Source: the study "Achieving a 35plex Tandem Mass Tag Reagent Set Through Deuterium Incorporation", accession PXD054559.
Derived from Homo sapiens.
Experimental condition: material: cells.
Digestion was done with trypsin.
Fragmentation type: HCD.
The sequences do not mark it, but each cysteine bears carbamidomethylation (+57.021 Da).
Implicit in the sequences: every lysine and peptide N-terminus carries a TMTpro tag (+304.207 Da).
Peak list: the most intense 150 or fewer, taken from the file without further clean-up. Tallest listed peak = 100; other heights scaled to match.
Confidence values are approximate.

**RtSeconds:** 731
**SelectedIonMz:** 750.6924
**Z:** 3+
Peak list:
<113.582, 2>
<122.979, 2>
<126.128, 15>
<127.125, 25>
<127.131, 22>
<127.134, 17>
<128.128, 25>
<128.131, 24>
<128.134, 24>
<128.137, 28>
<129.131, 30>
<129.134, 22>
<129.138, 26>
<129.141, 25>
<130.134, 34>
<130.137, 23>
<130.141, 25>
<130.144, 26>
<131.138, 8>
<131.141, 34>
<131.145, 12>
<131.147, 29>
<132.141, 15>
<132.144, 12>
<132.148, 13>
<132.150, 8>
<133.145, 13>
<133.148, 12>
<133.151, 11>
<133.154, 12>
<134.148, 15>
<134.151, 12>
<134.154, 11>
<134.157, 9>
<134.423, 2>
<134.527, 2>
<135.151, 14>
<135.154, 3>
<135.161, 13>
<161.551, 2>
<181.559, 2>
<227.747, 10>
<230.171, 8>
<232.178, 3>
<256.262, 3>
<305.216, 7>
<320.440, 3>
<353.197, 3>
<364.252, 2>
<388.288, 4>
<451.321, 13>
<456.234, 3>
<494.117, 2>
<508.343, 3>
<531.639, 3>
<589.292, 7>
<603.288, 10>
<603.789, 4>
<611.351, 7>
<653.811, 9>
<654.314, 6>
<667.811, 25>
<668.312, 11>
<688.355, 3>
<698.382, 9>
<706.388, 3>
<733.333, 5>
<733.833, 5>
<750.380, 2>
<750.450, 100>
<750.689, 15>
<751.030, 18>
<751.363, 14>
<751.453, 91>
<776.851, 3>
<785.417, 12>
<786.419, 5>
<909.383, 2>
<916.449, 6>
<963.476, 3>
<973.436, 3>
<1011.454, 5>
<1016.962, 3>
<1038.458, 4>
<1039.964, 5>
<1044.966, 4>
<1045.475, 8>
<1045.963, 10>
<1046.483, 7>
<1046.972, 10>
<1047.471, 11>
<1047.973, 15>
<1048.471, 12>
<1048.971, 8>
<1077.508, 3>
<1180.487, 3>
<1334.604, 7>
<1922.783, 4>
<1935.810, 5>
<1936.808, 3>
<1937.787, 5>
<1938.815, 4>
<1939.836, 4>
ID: ERDEENQEMSSCK
Est. probability: 99%
Calculated mass: 2249.0549 Da
Explained intensity: 67%
Bond coverage: 9 of 12
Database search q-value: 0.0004
Source protein: Nibrin (NBN, O60934)
Location: 467-479
Species: Homo sapiens
Neutral mass: 2249.055 Da
Residues the ladder does not order: E1-D3
Explained peaks: 126.128 reporter ion; 127.125 reporter ion; 127.131 reporter ion; 127.134 reporter ion; 128.128 reporter ion; 128.131 reporter ion; 128.134 reporter ion; 128.137 reporter ion; 129.131 reporter ion; 129.134 reporter ion; 129.138 reporter ion; 129.141 reporter ion; 130.134 reporter ion; 130.137 reporter ion; 130.141 reporter ion; 130.144 reporter ion; 131.138 reporter ion; 131.141 reporter ion; 131.145 reporter ion; 131.147 reporter ion; 132.141 reporter ion; 132.144 reporter ion; 132.148 reporter ion; 132.150 reporter ion; 133.145 reporter ion; 133.148 reporter ion; 133.151 reporter ion; 133.154 reporter ion; 134.148 reporter ion; 134.151 reporter ion; 134.154 reporter ion; 134.157 reporter ion; 135.151 reporter ion; 135.154 reporter ion; 135.161 reporter ion; 305.216 cleaved tag; 353.197 b3^2; 451.321 y1; 603.288 b7^2; 603.789 b7^2 M+1; 611.351 y2; 667.811 b8^2; 668.312 b8^2 M+1; 688.355 b3-NH3; 698.382 y3; 733.333 b9^2; 733.833 b9^2 M+1; 750.689 precursor^3; 751.030 precursor^3 M+1; 751.363 precursor^3 M+2; 776.851 b10^2; 785.417 y4; 786.419 y4 M+1; 916.449 y5; 963.476 b5; 1077.508 b6; 1334.604 b8